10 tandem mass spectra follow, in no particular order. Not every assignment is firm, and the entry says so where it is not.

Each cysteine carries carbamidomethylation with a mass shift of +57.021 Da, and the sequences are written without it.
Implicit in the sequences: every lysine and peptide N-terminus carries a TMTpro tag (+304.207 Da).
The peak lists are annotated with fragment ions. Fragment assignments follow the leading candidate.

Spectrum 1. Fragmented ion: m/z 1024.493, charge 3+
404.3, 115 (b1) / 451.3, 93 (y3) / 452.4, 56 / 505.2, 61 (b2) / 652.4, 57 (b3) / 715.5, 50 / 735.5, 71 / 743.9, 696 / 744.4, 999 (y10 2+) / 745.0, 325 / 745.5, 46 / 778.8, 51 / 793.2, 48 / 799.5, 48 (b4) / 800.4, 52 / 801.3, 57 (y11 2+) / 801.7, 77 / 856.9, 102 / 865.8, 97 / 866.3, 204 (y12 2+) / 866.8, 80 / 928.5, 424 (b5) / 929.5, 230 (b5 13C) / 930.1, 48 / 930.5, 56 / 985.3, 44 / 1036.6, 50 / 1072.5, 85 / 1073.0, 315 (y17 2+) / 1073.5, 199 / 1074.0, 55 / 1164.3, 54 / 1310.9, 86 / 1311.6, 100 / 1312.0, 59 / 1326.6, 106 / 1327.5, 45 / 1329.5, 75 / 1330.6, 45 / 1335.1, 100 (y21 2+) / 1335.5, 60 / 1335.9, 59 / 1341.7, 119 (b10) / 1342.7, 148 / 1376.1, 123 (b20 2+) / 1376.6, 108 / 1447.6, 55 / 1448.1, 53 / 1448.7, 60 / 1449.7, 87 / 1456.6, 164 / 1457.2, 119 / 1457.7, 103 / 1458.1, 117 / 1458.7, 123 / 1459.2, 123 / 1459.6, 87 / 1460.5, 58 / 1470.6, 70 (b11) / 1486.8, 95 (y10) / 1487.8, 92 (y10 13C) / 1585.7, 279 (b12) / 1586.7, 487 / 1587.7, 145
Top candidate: VTFFEPGSGDEN[+0.9840]GTSNKEDEFR
Certainty: very high
Formula: C121[13C]14H201N29[15N]4O48
Calculated monoisotopic mass: 3070.4653 Da
Protein: Double-stranded RNA-binding protein Staufen homolog 1 (STAU1, O95793)
Protein positions: 383-404
Species: Homo sapiens
Residues whose order the peaks leave open: P6-D10, G13-D19, F21-R22

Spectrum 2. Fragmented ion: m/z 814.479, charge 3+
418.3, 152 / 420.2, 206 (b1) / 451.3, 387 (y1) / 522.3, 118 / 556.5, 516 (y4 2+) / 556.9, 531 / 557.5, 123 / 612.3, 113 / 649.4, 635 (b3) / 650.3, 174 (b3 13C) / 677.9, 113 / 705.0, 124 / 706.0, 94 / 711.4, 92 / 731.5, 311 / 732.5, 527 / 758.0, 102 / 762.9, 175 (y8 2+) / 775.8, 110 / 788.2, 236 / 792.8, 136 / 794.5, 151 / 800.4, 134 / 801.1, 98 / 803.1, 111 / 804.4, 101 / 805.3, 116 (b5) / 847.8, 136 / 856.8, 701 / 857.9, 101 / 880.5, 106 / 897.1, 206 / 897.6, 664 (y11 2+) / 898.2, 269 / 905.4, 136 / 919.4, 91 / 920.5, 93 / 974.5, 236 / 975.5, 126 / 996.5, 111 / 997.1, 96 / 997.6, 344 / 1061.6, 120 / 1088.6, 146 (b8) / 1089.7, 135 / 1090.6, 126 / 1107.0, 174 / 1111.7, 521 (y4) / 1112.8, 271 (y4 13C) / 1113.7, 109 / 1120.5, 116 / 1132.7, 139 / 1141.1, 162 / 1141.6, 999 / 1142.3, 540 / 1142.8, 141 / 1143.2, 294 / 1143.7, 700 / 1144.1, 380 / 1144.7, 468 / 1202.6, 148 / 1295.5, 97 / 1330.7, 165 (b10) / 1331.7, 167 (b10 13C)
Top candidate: DNN[+0.9840]GVIGLLEPMKK
Certainty: high
Competing matches: DN[+0.9840]NGVIGLLEPMKK - very low
Same sequence; the site is what is uncertain.
Formula: C90[13C]21H188N20[15N]6O31S
Calculated monoisotopic mass: 2440.4181 Da
Protein: Regulator of chromosome condensation (RCC1, P18754)
Protein positions: 148-161
Species: Homo sapiens
Residues whose order the peaks leave open: N2-N3, G4-V5, G7-L8, L9-E10, P11-K13

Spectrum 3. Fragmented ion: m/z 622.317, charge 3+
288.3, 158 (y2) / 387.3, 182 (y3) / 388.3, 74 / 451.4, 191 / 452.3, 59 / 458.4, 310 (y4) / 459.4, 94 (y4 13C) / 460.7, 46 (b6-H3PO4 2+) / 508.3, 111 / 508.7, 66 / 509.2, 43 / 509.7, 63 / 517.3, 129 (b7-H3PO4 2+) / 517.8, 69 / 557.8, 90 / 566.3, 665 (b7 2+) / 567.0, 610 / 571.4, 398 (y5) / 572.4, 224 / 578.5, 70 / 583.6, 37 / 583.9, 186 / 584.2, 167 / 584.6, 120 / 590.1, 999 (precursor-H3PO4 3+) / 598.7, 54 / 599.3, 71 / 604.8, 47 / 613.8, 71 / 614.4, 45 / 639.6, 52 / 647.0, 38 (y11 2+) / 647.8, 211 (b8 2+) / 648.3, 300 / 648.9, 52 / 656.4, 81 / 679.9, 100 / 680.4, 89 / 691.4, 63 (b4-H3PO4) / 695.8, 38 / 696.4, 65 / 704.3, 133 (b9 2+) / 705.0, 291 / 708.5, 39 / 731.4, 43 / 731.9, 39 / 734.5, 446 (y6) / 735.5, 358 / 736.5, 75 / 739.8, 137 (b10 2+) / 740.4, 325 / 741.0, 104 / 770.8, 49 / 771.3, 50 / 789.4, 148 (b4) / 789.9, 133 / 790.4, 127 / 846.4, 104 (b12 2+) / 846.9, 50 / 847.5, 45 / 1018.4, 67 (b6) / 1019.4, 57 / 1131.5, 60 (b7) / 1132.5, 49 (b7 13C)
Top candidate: TS[+79.9663]SEDNLYLAVLR
Certainty: moderate
Competing matches: T[+79.9663]SSEDNLYLAVLR - very low; TSS[+79.9663]EDNLYLAVLR - very low
Same sequence; the site is what is uncertain.
Protein: Isoform 4 of Plectin (PLEC, Q15149-4)
Protein positions: 19-31
Species: Homo sapiens

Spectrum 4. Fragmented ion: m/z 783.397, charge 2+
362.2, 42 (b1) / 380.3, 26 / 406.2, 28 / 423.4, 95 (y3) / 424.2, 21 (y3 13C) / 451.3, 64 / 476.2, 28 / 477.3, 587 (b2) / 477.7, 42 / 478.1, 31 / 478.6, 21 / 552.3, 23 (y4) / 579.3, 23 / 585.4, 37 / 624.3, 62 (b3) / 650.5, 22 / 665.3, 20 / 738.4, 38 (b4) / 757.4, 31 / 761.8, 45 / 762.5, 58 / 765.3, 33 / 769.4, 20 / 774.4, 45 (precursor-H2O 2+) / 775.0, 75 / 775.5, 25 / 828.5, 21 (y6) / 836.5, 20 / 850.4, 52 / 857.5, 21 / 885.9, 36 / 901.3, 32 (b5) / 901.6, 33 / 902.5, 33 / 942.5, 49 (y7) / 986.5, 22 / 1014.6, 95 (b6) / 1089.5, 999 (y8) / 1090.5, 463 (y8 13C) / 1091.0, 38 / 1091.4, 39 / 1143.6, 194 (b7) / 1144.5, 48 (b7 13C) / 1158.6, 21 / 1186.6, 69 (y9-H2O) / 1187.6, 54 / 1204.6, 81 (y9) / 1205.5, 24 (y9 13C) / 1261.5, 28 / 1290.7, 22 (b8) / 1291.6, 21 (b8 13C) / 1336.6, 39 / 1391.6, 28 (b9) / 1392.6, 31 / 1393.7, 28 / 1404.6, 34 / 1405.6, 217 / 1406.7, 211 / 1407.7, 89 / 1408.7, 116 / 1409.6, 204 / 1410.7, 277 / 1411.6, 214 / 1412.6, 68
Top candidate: GN[+0.9840]FNYIEFTR
Certainty: very high
Formula: C66[13C]7H105N15[15N]2O21
Calculated monoisotopic mass: 1564.7846 Da
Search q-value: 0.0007
Residues whose order the peaks leave open: none

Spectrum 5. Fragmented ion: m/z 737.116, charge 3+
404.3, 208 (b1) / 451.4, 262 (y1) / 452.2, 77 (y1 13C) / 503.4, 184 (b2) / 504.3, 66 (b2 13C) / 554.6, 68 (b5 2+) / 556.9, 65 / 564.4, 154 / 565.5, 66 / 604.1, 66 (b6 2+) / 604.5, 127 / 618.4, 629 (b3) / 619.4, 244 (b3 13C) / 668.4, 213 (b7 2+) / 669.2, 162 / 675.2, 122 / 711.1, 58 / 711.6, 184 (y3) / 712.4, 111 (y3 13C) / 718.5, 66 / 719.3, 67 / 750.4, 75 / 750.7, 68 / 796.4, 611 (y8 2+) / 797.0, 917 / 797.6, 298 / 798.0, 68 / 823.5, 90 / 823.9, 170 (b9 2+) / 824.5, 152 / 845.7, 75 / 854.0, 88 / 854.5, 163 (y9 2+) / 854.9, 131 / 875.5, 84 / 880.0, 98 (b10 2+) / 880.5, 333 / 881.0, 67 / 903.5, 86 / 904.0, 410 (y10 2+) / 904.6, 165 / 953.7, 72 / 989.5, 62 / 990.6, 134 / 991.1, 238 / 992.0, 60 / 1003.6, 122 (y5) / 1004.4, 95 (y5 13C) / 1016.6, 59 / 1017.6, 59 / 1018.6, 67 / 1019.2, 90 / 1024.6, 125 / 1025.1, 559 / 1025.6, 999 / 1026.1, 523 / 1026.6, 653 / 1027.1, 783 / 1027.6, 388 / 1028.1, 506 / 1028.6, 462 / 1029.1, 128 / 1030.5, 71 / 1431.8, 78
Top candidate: VVN[+0.9840]GKVEYFLK
Certainty: very high
Formula: C86[13C]21H172N16[15N]6O26
Calculated monoisotopic mass: 2208.3340 Da
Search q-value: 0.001
Protein: Chromobox protein homolog 3 (CBX3, Q13185)
Protein positions: 40-50
Species: Homo sapiens
Residues whose order the peaks leave open: G4-K5

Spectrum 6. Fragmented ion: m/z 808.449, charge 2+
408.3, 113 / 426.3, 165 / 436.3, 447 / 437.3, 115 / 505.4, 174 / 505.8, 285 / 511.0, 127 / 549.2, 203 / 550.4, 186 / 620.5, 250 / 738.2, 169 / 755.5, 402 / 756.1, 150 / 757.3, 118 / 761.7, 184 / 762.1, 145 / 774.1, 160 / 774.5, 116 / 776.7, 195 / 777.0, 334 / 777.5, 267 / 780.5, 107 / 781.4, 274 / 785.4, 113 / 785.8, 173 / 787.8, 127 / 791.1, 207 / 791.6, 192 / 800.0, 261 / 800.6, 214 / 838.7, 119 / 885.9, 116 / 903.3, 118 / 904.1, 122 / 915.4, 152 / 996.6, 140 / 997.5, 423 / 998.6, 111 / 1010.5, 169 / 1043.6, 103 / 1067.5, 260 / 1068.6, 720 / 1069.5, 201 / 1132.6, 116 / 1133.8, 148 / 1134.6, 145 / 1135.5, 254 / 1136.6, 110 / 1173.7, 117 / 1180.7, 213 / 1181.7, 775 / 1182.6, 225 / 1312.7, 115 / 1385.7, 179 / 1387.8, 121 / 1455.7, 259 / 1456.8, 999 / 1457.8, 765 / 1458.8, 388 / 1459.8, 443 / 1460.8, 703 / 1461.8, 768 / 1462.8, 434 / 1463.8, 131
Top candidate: unassigned

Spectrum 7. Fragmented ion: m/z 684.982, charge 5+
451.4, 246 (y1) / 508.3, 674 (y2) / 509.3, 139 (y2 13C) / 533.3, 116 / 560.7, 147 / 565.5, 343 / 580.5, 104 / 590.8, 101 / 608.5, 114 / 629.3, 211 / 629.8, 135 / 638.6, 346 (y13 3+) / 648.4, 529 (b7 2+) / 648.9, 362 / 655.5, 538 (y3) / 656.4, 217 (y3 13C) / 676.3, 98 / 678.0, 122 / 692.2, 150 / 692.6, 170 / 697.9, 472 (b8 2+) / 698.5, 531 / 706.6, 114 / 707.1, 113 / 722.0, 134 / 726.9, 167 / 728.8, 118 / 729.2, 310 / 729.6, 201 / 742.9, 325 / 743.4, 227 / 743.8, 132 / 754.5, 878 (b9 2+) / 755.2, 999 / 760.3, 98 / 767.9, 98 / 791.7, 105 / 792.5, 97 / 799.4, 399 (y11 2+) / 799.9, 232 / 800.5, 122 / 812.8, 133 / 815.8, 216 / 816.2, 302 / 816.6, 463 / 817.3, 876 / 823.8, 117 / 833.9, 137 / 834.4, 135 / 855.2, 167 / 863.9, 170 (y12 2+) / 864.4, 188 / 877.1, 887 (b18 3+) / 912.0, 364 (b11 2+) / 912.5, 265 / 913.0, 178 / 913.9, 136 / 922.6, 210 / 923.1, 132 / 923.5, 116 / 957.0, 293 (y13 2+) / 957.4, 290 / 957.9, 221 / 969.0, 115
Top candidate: TVGGKEDVIWELLNHAQEHFGK with an M+1 precursor
Certainty: very high
Formula: C137[13C]21H246N34[15N]6O43
Calculated monoisotopic mass: 3418.8819 Da
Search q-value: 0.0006
Protein: Serotransferrin (TF, Q29443)
Protein positions: 278-299
Species: Bos taurus
Residues whose order the peaks leave open: T1-D7, L12-E18

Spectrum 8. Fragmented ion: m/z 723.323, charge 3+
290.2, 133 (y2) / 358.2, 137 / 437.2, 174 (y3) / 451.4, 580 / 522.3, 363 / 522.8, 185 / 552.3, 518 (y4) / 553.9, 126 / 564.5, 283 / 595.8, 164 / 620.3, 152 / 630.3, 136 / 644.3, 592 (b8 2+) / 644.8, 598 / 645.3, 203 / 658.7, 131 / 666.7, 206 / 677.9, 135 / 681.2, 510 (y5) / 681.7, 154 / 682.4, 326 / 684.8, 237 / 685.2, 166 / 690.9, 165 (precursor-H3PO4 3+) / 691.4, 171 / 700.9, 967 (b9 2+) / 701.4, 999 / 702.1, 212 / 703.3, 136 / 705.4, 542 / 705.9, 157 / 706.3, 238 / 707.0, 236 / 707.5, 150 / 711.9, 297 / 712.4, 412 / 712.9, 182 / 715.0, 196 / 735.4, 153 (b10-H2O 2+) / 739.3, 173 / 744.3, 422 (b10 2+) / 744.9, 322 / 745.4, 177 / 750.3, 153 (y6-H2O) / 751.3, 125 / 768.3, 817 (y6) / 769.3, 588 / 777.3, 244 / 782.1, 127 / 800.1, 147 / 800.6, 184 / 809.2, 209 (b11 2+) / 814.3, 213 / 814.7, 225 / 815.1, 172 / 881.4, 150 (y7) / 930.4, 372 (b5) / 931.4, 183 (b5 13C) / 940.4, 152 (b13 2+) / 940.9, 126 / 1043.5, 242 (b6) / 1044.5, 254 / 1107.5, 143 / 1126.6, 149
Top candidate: SES[+79.9663]ELIDELSEDFDR
Certainty: moderate
Competing matches: S[+79.9663]ESELIDELSEDFDR - very low
Same sequence; the site is what is uncertain.
Protein: Calpastatin (CAST, P20810)
Protein positions: 364-378
Species: Homo sapiens

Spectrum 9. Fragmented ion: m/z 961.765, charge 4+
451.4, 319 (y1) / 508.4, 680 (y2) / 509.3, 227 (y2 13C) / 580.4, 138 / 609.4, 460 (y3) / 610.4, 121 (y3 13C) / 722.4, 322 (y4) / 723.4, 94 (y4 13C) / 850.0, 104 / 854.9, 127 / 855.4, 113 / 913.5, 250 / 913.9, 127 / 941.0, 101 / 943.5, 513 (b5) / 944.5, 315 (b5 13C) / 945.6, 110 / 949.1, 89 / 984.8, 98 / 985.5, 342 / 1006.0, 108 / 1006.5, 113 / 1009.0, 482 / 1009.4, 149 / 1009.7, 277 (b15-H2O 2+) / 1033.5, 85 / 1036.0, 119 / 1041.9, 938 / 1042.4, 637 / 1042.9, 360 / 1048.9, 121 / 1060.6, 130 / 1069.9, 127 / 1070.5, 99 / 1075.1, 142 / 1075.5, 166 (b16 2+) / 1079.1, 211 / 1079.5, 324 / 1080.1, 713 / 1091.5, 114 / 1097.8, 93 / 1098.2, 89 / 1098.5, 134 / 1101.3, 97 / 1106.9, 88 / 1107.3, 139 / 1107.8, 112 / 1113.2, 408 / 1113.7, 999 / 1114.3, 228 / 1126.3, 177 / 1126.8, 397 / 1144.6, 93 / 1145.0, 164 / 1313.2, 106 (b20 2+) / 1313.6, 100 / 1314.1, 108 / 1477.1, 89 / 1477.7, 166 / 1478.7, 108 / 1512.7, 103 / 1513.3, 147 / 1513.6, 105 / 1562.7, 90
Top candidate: SIYFQPPSFYVSAQ[+0.9840]DLPHIENGGVAVLTGK
Certainty: very low
Competing matches: SIYFQ[+0.9840]PPSFYVSAQDLPHIENGGVAVLTGK - very low; SIYFQPPSFYVSAQDLPHIEN[+0.9840]GGVAVLTGK - very low
Same sequence; the site is what is uncertain.

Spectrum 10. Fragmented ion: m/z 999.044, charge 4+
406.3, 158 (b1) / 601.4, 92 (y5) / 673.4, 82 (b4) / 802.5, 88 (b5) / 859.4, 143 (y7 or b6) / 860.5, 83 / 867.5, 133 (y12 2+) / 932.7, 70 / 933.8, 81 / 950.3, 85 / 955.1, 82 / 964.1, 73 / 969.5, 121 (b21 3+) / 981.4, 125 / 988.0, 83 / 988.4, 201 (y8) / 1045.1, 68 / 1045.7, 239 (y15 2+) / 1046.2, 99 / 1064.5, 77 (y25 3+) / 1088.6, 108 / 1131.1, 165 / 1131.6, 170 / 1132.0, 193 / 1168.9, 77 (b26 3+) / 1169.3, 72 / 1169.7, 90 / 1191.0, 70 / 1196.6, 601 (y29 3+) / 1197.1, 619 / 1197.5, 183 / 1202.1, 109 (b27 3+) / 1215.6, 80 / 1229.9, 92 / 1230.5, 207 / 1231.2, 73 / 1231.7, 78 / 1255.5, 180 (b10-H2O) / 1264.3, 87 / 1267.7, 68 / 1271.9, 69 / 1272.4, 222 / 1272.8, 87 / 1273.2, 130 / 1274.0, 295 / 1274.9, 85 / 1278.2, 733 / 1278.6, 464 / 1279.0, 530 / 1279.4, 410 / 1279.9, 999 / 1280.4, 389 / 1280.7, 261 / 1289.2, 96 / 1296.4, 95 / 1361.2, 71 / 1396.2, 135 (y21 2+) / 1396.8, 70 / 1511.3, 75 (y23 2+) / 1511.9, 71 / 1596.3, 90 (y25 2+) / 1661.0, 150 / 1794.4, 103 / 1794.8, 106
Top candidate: TPAVEGLTEAEEEELRAELTKVEEEIVTLR with an M+1 precursor
Certainty: very high
Formula: C161[13C]14H293N39[15N]4O61
Calculated monoisotopic mass: 3991.1498 Da
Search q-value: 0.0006
Protein: Tumor protein D54 (TPD52L2, O43399)
Protein positions: 35-64
Species: Homo sapiens
Residues whose order the peaks leave open: P2-V4, G6-L7, T8-E9, A10-L15, R16-E18, L19-K21, T28-R30

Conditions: Origin (species): Homo sapiens. Enzyme: trypsin. Fragment spectra were generated by CID and measured on Orbitrap Fusion Lumos. Low-resolution MS/MS; allow 0.5 m/z on fragment masses.